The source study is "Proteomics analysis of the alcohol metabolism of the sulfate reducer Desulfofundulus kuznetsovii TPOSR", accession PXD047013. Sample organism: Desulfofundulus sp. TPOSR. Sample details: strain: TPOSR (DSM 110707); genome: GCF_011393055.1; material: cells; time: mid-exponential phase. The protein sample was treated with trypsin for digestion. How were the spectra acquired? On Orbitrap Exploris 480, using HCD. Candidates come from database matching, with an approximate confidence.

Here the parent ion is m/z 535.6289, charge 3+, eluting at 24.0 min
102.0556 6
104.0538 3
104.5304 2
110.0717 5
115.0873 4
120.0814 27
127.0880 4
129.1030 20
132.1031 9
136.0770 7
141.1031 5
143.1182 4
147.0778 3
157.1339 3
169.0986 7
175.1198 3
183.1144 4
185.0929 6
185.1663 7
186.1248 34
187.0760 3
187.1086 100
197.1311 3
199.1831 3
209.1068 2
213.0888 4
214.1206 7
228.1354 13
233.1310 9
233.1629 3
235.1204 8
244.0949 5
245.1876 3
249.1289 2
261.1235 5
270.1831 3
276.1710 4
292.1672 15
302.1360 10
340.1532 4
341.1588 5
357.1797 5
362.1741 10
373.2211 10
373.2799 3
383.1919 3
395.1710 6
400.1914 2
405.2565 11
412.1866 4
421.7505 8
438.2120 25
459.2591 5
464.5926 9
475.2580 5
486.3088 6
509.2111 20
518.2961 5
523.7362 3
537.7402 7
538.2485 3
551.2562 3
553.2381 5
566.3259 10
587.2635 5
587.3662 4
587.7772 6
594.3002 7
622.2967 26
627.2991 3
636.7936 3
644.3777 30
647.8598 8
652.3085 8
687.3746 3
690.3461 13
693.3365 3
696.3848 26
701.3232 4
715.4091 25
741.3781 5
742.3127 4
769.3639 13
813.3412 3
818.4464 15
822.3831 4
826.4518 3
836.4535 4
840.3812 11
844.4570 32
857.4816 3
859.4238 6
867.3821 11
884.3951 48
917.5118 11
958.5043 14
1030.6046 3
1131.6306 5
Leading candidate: NVPYTIVKGDLETR
Posterior probability: 99%
Formula: C71H117N19O23; Monoisotopic mass: 1603.8570 Da; Error: +4.9 ppm; Share of listed intensity explained: 19%; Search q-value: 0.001; Protein match: AAA domain-containing protein (SAMN02745219_02353, A0A1M6IJX8); Position in protein: 162-175; Specificity: one end was not made by the enzyme; Order taken from the database: N1-V2, G9-D10, L11-E12
Fragment matches:
* 102.0556 = immonium E
* 136.0770 = immonium Y
* 175.1198 = y1
* 186.1248 = a2
* 214.1206 = b2
* 276.1710 = y2
* 459.2591 = y8++
* 464.5926 = y12+++
* 518.2961 = y4
* 566.3259 = y10++
* 647.8598 = y11++
* 687.3746 = y12-H2O++
* 690.3461 = y6
* 696.3848 = y12++
* 818.4464 = y7
* 917.5118 = y8
* 1030.6046 = y9
* 1131.6306 = y10